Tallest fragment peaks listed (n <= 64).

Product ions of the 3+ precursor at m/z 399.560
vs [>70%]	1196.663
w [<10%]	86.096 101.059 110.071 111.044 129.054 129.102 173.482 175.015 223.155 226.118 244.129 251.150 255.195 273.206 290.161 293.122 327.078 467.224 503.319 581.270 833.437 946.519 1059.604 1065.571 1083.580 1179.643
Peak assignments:
- imm(L/I), 86.096
- imm(H), 110.071
- a2, 223.155
- b2, 251.150
- b4, 467.224
- y4, 503.319
- b5, 581.270
- y8, 946.519
- y9, 1059.604
- b9, 1065.571
- parent, 1196.663
Interpretation: HLSENIKDKL
Est. probability: 0.99
Modifications: none; Calculated monoisotopic mass: 1195.6561 Da; Bond coverage: 6 of 9; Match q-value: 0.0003; Source protein: Dynein light chain Tctex-type protein 2B (DYNLT2B, Q8WW35); Position in protein: 72-81; Neutral mass: 1195.658 Da; Stretches of unproven order: S3-E4, K7-K9

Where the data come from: Biological source: Homo sapiens. Enzyme: none (no digestion step). Acquisition was done on Orbitrap Fusion.